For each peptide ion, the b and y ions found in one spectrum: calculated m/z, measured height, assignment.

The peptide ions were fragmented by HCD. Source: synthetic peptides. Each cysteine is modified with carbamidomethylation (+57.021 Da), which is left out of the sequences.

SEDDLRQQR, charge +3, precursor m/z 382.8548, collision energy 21
175.119 2 y_1
217.082 14 b_2
303.178 1 y_2
332.109 2 b_3
350.714 31 y_5++
408.228 9 y_6++
447.136 1 b_4
465.741 100 y_7++
530.263 25 y_8++

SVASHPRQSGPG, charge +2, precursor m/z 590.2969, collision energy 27
173.092 28 y_2
187.108 16 b_2
258.145 8 b_3
418.212 19 y_8++
461.728 15 y_9++
475.744 9 b_9++
482.236 24 b_5
497.247 60 y_10++
698.358 100 y_7
835.417 14 y_8
922.449 18 y_9
993.486 31 y_10

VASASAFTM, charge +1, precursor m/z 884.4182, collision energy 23
251.106 9 y_2
329.182 9 b_4
416.214 17 b_5
487.251 80 b_6
556.244 20 y_5
627.281 5 y_6
634.320 100 b_7
714.313 23 y_7
735.367 52 b_8
785.350 8 y_8

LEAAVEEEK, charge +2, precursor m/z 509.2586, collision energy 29
147.113 7 y_1
243.134 67 b_2
276.155 5 y_2
314.171 13 b_3
317.158 1 y_5++
352.677 1 y_6++
385.208 4 b_4
388.195 1 y_7++
405.198 4 y_3
452.717 1 y_8++
484.277 1 b_5
534.241 13 y_4
633.309 18 y_5
704.346 22 y_6
775.383 100 y_7
904.426 20 y_8

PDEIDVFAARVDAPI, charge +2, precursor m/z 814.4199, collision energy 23
213.087 9 b_2
229.155 100 y_2
300.192 24 y_3
342.130 24 b_3
415.219 2 y_4
455.214 21 b_4
514.287 4 y_5
570.241 26 b_5
607.314 2 b_11++
664.828 12 b_12++
669.309 25 b_6
700.346 24 b_13++
708.380 1 y_13++
741.425 19 y_7
748.873 17 b_14++
812.462 28 y_8
816.377 13 b_7
887.415 7 b_8
958.452 4 b_9
959.531 47 y_9
1058.599 18 y_10
1114.553 6 b_10
1173.626 27 y_11
1213.621 5 b_11
1286.710 6 y_12
1328.648 17 b_12
1399.685 46 b_13
1415.753 3 y_13

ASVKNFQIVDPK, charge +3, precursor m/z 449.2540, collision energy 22
147.113 3 y_1
159.076 13 b_2
229.634 1 y_4++
244.166 100 y_2
258.145 1 b_3
286.176 1 y_5++
324.179 3 b_6++
350.205 1 y_6++
359.193 4 y_3
386.240 1 b_4
388.208 20 b_7++
423.740 1 y_7++
444.751 7 b_8++
458.261 22 y_4
494.285 2 b_9++
500.283 5 b_5
544.809 9 y_9++
551.798 2 b_10++
571.345 34 y_5
594.343 21 y_10++
600.325 1 b_11++
637.859 19 y_11++
647.351 9 b_6
699.404 2 y_6
775.410 26 b_7
846.472 3 y_7
888.494 6 b_8
960.515 3 y_8

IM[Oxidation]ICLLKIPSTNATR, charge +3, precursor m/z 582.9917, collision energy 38
175.119 9 y_1
261.127 19 b_2
276.167 2 y_2
347.204 3 y_3
373.693 13 y_7++
374.211 7 b_3
461.247 4 y_4
494.283 1 y_9++
534.241 12 b_4
562.294 9 y_5
647.326 10 b_5
649.326 21 y_6
687.382 3 y_12++
743.924 1 y_13++
746.379 100 y_7
760.410 2 b_6
817.442 1 y_14++
859.463 20 y_8
888.505 1 b_7
987.558 13 y_9
1100.642 6 y_10
1213.726 2 y_11
1373.757 1 y_12

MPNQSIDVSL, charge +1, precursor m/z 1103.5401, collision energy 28
343.143 8 b_3
471.202 46 b_4
558.234 45 b_5
671.318 33 b_6
786.345 100 b_7
885.413 62 b_8
972.445 32 b_9

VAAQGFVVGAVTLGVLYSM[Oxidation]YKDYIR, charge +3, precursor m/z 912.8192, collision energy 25
171.113 38 b_2
175.119 6 y_1
242.150 18 b_3
370.208 29 b_4
427.230 12 b_5
451.266 7 y_3
566.293 4 y_4
574.298 24 b_6
673.367 24 b_7
684.337 2 y_10++
694.388 2 y_5
733.871 2 y_11++
762.382 8 y_12++
772.435 13 b_8
818.924 5 y_13++
829.457 5 b_9
857.452 2 y_6
869.448 15 y_14++
900.494 4 b_10
918.982 13 y_15++
954.500 12 y_16++
983.011 100 y_17++
999.562 2 b_11
1004.487 4 y_7
1032.545 91 y_18++
1082.080 65 y_19++
1091.519 5 y_8
1155.614 30 y_20++
1184.125 76 y_21++
1248.154 17 y_22++
1254.582 7 y_9
1283.672 11 y_23++
1319.191 3 y_24++
1367.666 6 y_10
1523.756 7 y_12

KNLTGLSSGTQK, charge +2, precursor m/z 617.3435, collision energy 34
147.113 51 y_1
243.145 25 b_2
275.171 22 y_2
356.229 28 b_3
433.241 16 y_4
520.273 28 y_5
607.305 66 y_6
627.382 20 b_6
720.389 14 y_7
777.410 84 y_8
878.458 100 y_9
959.516 15 b_10
991.542 71 y_10
1105.585 88 y_11